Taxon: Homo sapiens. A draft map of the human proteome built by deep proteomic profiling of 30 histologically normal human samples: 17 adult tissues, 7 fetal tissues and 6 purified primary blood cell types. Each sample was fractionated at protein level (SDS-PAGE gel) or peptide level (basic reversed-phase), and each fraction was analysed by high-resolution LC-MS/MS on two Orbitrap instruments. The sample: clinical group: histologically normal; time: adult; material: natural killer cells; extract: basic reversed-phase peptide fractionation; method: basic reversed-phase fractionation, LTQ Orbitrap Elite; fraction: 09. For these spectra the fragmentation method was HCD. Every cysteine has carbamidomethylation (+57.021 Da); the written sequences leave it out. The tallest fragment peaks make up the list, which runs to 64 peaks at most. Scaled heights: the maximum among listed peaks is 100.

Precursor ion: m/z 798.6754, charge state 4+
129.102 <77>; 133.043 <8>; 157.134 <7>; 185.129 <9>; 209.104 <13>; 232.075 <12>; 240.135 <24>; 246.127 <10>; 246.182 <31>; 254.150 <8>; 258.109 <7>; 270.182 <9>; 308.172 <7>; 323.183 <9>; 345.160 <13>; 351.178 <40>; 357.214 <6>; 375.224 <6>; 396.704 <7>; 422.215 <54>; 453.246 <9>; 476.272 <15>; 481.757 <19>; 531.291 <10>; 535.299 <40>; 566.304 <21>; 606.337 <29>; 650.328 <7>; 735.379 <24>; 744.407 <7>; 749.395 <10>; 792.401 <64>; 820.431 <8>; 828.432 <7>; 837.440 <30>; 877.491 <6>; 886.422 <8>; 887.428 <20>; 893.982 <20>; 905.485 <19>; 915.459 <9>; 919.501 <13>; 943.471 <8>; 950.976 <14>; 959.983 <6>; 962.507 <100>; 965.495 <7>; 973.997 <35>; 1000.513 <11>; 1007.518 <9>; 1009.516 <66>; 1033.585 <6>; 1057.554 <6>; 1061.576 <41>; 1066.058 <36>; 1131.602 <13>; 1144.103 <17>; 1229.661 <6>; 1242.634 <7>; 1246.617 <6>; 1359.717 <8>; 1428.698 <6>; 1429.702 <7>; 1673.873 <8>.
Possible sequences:
  (+43.01)-VAHALAEGLGVIACIGEKLDEREAGITEKV	99%
Modifications: carbamylation on the N-terminus
Chemical formula: C137H231N39O46S
Theoretical neutral mass: 3190.6656 Da
Error: +2.2 ppm
Matched intensity: 76%
Taxon: Homo sapiens
Neutral mass: 3190.672 Da
Order taken from the database: V1-H3, G16-E17, L19-D20, E21-I26, K29-V30
Explained peaks:
129.102 <77> (n/a); 133.043 <8> (imm C(cam)); 157.134 <7> (internal AL-CO); 185.129 <9> (internal AL); 209.104 <13> (internal AH); 232.075 <12> (internal AC); 240.135 <24> (n/a); 246.127 <10> (n/a); 246.182 <31> (y2); 254.150 <8> (n/a); 258.109 <7> (internal AEG); 270.182 <9> (internal LGV); 308.172 <7> (n/a); 323.183 <9> (a3); 345.160 <13> (internal IAC); 351.178 <40> (b3); 357.214 <6> (y3-H2O); 375.224 <6> (y3); 396.704 <7> (b8^2+); 422.215 <54> (b4); 453.246 <9> (b9^2+); 476.272 <15> (y4); 481.757 <19> (b10^2+); 531.291 <10> (b11^2+); 535.299 <40> (b5); 566.304 <21> (y10^2+); 606.337 <29> (b6); 650.328 <7> (n/a); 735.379 <24> (b7); 744.407 <7> (y13^2+); 749.395 <10> (n/a); 792.401 <64> (b8); 820.431 <8> (n/a); 828.432 <7> (n/a); 837.440 <30> (y15^2+); 877.491 <6> (a9); 886.422 <8> (n/a); 887.428 <20> (n/a); 893.982 <20> (y16^2+); 905.485 <19> (b9); 915.459 <9> (n/a); 919.501 <13> (n/a); 943.471 <8> (n/a); 950.976 <14> (n/a); 959.983 <6> (n/a); 962.507 <100> (b10); 965.495 <7> (n/a); 973.997 <35> (y17^2+); 1000.513 <11> (y18-H2O^2+); 1007.518 <9> (n/a); 1009.516 <66> (y18^2+); 1033.585 <6> (a11); 1057.554 <6> (y19-NH3^2+); 1061.576 <41> (b11); 1066.058 <36> (y19^2+); 1131.602 <13> (y10); 1144.103 <17> (y21^2+); 1229.661 <6> (n/a); 1242.634 <7> (n/a); 1246.617 <6> (n/a); 1359.717 <8> (y12); 1428.698 <6> (n/a); 1429.702 <7> (n/a); 1673.873 <8> (y15).